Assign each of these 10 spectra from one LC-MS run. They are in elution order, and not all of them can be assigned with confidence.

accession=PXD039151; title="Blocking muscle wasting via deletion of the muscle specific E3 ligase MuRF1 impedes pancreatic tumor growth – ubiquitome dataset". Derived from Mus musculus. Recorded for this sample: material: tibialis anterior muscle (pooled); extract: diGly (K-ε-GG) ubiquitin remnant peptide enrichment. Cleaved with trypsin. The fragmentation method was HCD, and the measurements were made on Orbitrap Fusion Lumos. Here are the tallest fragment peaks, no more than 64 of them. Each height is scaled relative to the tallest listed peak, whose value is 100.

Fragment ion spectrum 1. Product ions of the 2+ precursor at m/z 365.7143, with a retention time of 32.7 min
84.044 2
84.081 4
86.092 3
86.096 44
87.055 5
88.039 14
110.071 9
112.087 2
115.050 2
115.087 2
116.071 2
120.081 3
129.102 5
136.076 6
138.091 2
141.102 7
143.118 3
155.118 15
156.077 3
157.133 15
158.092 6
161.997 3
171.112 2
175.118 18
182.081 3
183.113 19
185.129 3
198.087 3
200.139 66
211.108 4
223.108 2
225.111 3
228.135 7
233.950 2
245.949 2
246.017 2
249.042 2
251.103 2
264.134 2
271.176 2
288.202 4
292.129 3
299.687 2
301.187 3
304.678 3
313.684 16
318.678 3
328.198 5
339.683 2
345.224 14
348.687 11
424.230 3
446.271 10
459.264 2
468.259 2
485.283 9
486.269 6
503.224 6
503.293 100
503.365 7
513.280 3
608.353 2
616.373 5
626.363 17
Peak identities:
503.293 y5
200.139 a2
86.096 L/I immonium
175.118 y1
345.224 y3
446.271 y4
485.283 y5-H2O
228.135 b2
486.269 y5-NH3
158.092 y1-NH3
87.055 a1
616.373 y6
328.198 y3-NH3
211.108 b2-NH3
288.202 y2
143.118 internal LG-CO
271.176 y2-NH3
171.112 internal LG
112.087 R-NH3 immonium
299.687 y6-H2O++
Best match: NLGTGLR (prob. 0.99)
Theoretical neutral mass: 729.4133 Da; Bonds covered: 6 of 6

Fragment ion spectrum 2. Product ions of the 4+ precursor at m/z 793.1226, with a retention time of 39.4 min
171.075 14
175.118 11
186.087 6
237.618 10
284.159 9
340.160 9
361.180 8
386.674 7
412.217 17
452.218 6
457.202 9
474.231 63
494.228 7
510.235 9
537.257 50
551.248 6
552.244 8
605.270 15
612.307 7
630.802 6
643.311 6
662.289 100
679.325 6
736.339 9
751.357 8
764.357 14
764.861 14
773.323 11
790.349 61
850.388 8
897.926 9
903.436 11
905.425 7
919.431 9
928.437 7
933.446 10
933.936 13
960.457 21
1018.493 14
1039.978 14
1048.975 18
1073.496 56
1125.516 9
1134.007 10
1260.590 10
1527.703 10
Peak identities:
662.289 y6
474.231 y4
790.349 y7
1073.496 y10
537.257 y10++
960.457 y9
1048.975 b26++
412.217 internal P[+15.9949]GLQ
605.270 y5
171.075 internal P[+15.9949]G
764.861 b19++ 13C
1039.978 b26-H2O++
764.357 b19++
903.436 y8
175.118 y1
773.323 y7-NH3
1260.590 b16
933.446 b23++
1134.007 b28++
237.618 y4++
1527.703 b19
736.339 b9
284.159 internal P[+15.9949]GL
340.160 b5
1125.516 b28-NH3++
457.202 y4-NH3
510.235 b7
897.926 b22++
850.388 y18++
361.180 y3
386.674 y7-H2O++
551.248 internal PP[+15.9949]GPEG
630.802 b16++
679.325 b17++
186.087 b3
452.218 y8++
Best match: GGAGPP[+15.9949]GPEGGKGPAGPP[+15.9949]GPP[+15.9949]GASGSP[+15.9949]GLQGMP[+15.9949]GER (prob. 0.70); or something else (prob. 0.30)

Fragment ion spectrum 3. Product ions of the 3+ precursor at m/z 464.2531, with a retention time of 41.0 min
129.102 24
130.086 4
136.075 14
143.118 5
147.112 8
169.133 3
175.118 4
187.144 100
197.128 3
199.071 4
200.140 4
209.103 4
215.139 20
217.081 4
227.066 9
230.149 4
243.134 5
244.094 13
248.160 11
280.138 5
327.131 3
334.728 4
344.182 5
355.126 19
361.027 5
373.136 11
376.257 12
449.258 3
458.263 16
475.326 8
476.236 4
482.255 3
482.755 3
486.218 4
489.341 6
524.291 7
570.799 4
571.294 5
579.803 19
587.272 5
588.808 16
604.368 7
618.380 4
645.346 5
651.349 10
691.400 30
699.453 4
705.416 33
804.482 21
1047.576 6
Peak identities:
187.144 a2
691.400 y6
129.102 y1-H2O
804.482 y7
215.139 b2
579.803 y10-H2O++
355.126 internal EDQ-H2O
588.808 y10++
458.263 y8-NH3++
244.094 internal DQ
376.257 y3
248.160 y2
373.136 internal EDQ
147.112 y1
475.326 y4
524.291 y9++
604.368 y5
1047.576 y9
645.346 y11++
243.134 internal LE
587.272 b5
344.182 b3
199.071 internal SE-H2O
130.086 y1-NH3
217.081 internal SE
230.149 y2-H2O
486.218 internal LEDQ
197.128 b2-H2O
Best match: TLEDQLSEVKTK (prob. 0.55); or TLEDQVSELKTK (prob. 0.35)
Different peptides fit this precursor.

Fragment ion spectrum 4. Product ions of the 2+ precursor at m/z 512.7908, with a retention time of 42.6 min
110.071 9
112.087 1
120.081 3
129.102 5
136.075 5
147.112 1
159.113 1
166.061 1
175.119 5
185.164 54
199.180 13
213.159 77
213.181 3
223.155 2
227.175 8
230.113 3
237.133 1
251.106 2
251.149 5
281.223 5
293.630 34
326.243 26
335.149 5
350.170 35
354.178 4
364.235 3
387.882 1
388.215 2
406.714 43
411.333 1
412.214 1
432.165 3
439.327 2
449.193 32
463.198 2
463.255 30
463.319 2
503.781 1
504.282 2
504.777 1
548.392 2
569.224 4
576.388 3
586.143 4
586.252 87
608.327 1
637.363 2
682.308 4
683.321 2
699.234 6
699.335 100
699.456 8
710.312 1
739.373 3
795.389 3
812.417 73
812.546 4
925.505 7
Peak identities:
699.335 y5
586.252 y4
213.159 b2
812.417 y6
185.164 a2
406.714 y6++
350.170 y5++
293.630 y4++
449.193 y3
463.255 y7++
326.243 b3
199.180 internal LI-CO
110.071 H immonium
227.175 internal LI
925.505 y7
251.149 internal LH
335.149 y2
175.119 y1
569.224 y4-NH3
682.308 y5-NH3
795.389 y6-NH3
432.165 y3-NH3
364.235 internal ILH
576.388 b5
223.155 internal LH-CO
548.392 a5
439.327 b4
504.282 precursor-NH3++
503.781 precursor-H2O++
411.333 a4
112.087 R-NH3 immonium
Best match: VLILHNC[+57.0215]R (prob. 0.99)
Theoretical neutral mass: 1023.5648 Da; Bonds covered: 7 of 7

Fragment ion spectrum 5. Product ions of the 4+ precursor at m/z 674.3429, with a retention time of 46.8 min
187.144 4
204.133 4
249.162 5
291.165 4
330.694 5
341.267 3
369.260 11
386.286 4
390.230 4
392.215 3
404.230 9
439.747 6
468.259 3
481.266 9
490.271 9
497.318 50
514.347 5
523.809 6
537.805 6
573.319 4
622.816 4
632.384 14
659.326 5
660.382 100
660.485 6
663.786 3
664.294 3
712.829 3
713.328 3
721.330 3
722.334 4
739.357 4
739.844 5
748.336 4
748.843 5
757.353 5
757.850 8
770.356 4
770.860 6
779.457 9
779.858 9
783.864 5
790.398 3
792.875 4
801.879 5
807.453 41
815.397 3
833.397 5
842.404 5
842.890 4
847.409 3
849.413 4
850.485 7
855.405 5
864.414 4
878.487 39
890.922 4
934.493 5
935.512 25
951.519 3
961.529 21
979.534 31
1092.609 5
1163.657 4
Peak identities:
878.487 y7
979.534 y8
961.529 y8-H2O
481.266 y8-H2O++
490.271 y8++
537.805 y9-H2O++
439.747 y7++
1092.609 y9
390.230 y3-NH3
204.133 y3++
815.397 b8-CH4SO
Best match: GGNM[+15.9949]KEVFTRFC[+57.0215]TGLTQIETLFK picked at isotope +1 (prob. 0.45); or something else (prob. 0.55)

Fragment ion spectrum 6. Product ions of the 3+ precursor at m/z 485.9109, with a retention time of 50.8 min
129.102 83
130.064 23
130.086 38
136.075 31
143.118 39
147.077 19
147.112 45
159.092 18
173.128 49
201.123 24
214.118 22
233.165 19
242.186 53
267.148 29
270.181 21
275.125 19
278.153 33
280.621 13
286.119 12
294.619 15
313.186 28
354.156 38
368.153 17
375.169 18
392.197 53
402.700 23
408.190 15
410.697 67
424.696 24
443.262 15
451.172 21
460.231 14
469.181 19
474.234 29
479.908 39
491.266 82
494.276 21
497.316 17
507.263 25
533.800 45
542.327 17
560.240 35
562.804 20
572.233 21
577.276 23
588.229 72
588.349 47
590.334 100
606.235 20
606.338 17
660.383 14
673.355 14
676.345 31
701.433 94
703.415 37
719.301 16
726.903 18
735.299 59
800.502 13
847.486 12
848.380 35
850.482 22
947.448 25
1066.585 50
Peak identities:
590.334 y5
129.102 y1-H2O
491.266 y4
588.229 b4-H2O
735.299 b5-H2O
392.197 y3
147.112 y1
479.908 precursor-H2O+++
130.086 y1-NH3
703.415 y6
848.380 b6-H2O
278.153 y2
474.234 y4-NH3
313.186 internal VVN
947.448 b7-H2O
424.696 b6-H2O++
850.482 y7
214.118 internal VN
494.276 y8++
451.172 b3-H2O
562.804 y9++
606.235 b4
469.181 b3
275.125 internal HH
159.092 W immonium
375.169 y3-NH3
368.153 b5-H2O++
294.619 b4-H2O++
Best match: EW[+15.9949]HHFLVVNMK (prob. 0.70); or something else (prob. 0.30)

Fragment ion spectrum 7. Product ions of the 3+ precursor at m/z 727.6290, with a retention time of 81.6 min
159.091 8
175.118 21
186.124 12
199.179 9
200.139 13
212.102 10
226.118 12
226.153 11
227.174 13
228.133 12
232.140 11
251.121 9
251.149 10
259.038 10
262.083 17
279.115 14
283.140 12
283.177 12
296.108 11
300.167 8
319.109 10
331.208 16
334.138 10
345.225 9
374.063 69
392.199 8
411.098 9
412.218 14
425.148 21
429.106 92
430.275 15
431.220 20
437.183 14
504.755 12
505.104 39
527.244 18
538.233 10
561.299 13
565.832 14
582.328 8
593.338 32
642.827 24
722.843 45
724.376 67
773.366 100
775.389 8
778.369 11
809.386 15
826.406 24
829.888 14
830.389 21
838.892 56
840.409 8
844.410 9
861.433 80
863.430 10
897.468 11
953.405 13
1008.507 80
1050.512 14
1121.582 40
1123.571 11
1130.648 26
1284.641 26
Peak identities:
773.366 y12++
1008.507 y8
861.433 y7
374.063 b3
724.376 y6
838.892 y13++
722.843 y11++
1121.582 y9
505.104 b4
593.338 y5
1284.641 y10
642.827 y10++
425.148 internal TC[+57.0215]Y
830.389 y13-H2O++ 13C
175.118 y1
431.220 y7++
262.083 internal TC[+57.0215]
331.208 y3
430.275 y4
437.183 internal C[+57.0215]YL
829.888 y13-H2O++
561.299 y9++
953.405 y15-NH3++
504.755 y8++
259.038 b2
538.233 internal TC[+57.0215]YL
844.410 y7-NH3
Best match: C[+39.9949]DDMMTC[+57.0215]YLFHMYVGVR (prob. 0.75); or something else (prob. 0.25)

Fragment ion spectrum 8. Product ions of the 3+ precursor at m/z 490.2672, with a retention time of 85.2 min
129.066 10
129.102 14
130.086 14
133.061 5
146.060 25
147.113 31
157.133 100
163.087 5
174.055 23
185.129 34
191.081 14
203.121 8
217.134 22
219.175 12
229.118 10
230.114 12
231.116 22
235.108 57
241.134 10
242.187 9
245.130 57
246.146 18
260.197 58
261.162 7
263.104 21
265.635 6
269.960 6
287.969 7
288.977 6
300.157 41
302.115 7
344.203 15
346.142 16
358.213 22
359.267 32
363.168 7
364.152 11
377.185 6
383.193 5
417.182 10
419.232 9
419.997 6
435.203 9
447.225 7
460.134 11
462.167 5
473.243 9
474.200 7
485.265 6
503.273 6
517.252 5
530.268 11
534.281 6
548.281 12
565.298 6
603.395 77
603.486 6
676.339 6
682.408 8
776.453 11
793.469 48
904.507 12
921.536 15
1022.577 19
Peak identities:
157.133 a2
603.395 y5
260.197 y2
235.108 internal DF-CO
793.469 y6
300.157 b3
185.129 b2
359.267 y3
147.113 y1
231.116 internal MV
263.104 internal DF
1022.577 y8
346.142 internal DFT-H2O
344.203 internal LMV
921.536 y7
129.102 y1-H2O
130.086 y1-NH3
230.114 internal TQ
904.507 y7-NH3
548.281 b5
776.453 y6-NH3
530.268 b5-H2O
364.152 internal DFT
229.118 internal LD
419.232 a4
242.187 y2-H2O
203.121 internal MV-CO
447.225 b4
534.281 internal W[+3.9949]LMV
503.273 y8-NH3++
676.339 b6
377.185 internal FTQ
Best match: ALDFTQW[+3.9949]LMVLK (prob. 0.90)
Theoretical neutral mass: 1467.7796 Da; Bonds covered: 9 of 11

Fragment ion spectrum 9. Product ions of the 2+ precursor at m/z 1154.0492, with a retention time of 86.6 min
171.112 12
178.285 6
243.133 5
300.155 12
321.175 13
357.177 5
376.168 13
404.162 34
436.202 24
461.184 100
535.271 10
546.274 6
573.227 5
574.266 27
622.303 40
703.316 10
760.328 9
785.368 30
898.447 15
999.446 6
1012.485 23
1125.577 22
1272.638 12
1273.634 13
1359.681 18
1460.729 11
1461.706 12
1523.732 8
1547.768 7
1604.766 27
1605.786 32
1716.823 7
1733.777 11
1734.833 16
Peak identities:
461.184 b4
622.303 y6
404.162 b3
785.368 y7
574.266 b5
1604.766 y15
436.202 y4
1012.485 y9
1125.577 y10
1359.681 y12
898.447 y8
376.168 a3
1273.634 y11 13C
321.175 y3
1272.638 y11
300.155 internal GLE
171.112 internal IG
1460.729 y13
703.316 b6
535.271 y5
760.328 b7
1547.768 y14
1716.823 y16-NH3
546.274 a5
357.177 internal GLEG
243.133 internal LE
Best match: C[+39.9949]FIGLEGSTSFLNLYSVDSSK (prob. 0.70); or something else (prob. 0.30)

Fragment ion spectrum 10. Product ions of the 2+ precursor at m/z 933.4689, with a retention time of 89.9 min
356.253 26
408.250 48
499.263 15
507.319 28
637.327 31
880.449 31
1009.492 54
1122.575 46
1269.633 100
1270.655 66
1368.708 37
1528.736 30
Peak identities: -
Best match: not identified